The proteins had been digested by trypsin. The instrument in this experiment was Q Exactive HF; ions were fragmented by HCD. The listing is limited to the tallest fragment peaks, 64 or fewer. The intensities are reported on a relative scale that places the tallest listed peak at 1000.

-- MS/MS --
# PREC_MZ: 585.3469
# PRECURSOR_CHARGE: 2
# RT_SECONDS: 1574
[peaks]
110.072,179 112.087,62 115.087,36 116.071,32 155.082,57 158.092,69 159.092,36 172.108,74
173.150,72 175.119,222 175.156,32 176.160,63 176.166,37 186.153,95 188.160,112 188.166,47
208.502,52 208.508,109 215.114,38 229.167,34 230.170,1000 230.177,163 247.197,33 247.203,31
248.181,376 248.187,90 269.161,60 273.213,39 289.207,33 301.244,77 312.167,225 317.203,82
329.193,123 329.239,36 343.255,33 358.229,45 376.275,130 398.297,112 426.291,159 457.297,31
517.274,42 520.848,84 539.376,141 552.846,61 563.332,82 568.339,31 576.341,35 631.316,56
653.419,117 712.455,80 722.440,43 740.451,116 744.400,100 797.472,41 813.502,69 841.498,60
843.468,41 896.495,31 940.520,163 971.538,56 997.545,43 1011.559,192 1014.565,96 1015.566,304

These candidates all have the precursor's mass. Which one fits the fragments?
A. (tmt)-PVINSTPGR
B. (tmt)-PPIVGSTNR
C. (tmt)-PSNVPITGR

A ((tmt)-PVINSTPGR). b and y ions with a match: 11 for A, 2 for B and 2 for C.

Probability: 99%
Labelled peaks:
ion	m/z
imm R-NH3	112.087
y1-NH3	158.092
y1	175.119
y2-NH3	215.114
tag ion	230.170
y3-NH3	312.167
y3	329.193
a2	398.297
b2	426.291
y5	517.274
b3	539.376
parent-H2O^2	576.341
y6	631.316
b4	653.419
a5	712.455
b5-H2O	722.440
b5	740.451
y7	744.400
a6	813.502
b6	841.498
y8	843.468